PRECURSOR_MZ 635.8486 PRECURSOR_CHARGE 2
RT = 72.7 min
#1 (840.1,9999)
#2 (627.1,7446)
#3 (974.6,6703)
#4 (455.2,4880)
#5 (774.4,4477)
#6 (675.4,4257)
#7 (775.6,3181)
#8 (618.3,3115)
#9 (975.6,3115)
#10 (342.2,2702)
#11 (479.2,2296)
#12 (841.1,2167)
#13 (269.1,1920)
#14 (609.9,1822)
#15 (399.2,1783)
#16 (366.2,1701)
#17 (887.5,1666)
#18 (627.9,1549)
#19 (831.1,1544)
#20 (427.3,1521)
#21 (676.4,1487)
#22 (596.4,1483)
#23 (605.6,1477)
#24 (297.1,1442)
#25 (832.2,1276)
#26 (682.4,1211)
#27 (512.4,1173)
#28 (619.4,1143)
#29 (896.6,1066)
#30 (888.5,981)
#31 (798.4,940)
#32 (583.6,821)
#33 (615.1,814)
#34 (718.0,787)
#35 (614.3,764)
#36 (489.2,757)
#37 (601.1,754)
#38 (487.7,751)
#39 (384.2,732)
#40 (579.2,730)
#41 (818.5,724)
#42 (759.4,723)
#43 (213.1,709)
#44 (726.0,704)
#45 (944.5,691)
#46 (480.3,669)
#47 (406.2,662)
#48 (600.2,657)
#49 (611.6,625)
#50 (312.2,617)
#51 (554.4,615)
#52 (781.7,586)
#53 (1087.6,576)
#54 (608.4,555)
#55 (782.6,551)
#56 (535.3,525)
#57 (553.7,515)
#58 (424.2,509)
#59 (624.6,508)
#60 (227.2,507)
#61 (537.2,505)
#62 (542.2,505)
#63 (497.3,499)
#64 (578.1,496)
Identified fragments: y2 +HR (312.2), y3 +S (399.2), y4 +I (512.4), y5 +Y (675.4), y6 +V (774.4), y7 +I (887.5), y8 +S (974.6), b3 +(+26)-NGV (297.1), b4 +S (384.2), b5 +I (497.3), b6 +V (596.4), b7 +Y (759.4), b4-H2O (366.2), a3 (269.1), precursor-H2O++ (627.1), y5 M+1 (676.4), y7 M+1 (888.5), y8 M+1 (975.6)
Possible peptides:
- (+26)-NGVSIVYISHR | moderate
Neutral mass: 1269.683 Da

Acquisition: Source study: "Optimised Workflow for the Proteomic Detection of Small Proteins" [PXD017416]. The biological material was derived from Bacillus subtilis subsp. subtilis str. 168. The protein sample was treated with trypsin for digestion. Fragmentation | CID. Expect fragment mass errors of up to 0.5 m/z.